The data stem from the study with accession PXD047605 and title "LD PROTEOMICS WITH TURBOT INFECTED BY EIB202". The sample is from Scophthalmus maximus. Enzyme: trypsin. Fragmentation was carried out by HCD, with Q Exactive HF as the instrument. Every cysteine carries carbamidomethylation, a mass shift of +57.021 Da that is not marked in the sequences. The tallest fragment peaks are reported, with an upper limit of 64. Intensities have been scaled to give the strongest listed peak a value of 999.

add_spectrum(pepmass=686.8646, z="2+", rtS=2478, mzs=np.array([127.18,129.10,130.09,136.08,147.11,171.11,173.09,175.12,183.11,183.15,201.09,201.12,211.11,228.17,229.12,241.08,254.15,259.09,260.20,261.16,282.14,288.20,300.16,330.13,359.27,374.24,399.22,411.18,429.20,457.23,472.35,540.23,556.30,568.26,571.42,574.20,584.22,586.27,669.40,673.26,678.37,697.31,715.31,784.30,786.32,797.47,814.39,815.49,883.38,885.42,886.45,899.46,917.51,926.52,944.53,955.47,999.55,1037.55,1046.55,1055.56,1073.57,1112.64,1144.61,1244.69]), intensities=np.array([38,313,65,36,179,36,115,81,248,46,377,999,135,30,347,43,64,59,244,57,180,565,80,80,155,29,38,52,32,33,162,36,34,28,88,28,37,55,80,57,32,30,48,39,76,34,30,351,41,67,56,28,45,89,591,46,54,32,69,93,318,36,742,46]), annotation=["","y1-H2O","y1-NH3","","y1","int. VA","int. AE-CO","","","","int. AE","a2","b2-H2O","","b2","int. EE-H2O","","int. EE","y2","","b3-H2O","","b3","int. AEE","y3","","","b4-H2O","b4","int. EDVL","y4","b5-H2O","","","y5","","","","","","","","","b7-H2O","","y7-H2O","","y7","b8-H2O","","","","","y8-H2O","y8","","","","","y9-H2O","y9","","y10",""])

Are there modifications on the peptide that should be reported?
No modification to report.

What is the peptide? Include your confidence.
EVAEEEDVLVLK
Conf.: firm, 99%

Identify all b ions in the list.
b2, b3 and b4.

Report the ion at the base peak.
The peak at m/z 201.12 is a2: the first 2 residues (EV), charge 1+, minus CO.